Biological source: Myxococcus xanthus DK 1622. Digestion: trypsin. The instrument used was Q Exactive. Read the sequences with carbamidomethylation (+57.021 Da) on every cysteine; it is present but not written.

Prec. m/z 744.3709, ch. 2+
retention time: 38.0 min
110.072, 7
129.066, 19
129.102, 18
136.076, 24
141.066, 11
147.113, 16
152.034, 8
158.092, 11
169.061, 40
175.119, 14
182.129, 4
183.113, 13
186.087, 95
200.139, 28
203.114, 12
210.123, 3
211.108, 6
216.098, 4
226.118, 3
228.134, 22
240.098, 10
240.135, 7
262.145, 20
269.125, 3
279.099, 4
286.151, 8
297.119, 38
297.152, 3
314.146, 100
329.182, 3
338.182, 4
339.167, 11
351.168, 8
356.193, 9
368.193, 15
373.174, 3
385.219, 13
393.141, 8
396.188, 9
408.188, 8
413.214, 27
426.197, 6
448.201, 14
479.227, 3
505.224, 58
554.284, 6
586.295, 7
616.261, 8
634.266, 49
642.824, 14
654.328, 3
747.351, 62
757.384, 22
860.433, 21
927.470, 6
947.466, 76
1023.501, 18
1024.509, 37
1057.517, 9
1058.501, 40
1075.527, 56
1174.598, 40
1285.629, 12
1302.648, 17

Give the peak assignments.
147.113 = y1 +K; 448.201 = y4 +GED; 505.224 = y5 +G; 634.266 = y6 +E; 747.351 = y7 +I; 860.433 = y8 +I; 947.466 = y9 +S; 1075.527 = y10 +Q; 1174.598 = y11 +V; 1302.648 = y12 +Q; 186.087 = b2 +GQ; 314.146 = b3 +Q; 413.214 = b4 +V; 129.102 = y1-H2O; 373.174 = y3-H2O; 616.261 = y6-H2O; 1057.517 = y10-H2O; 1058.501 = y10-NH3; 1285.629 = y12-NH3; 642.824 = y12-H2O²⁺; 169.061 = b2-NH3; 297.119 = b3-NH3; 396.188 = b4-NH3; 1023.501 = b10-NH3; 158.092 = a2; 286.151 = a3; 385.219 = a4; 200.139 = QV-CO internal; 216.098 = QS internal; 228.134 = QV internal; 329.182 = QSI internal; 356.193 = QQV internal

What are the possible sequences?
GQQVQSIIEGGEDK
How sure: 0.99
Alternatives: none close

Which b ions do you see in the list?
b2, b3 and b4.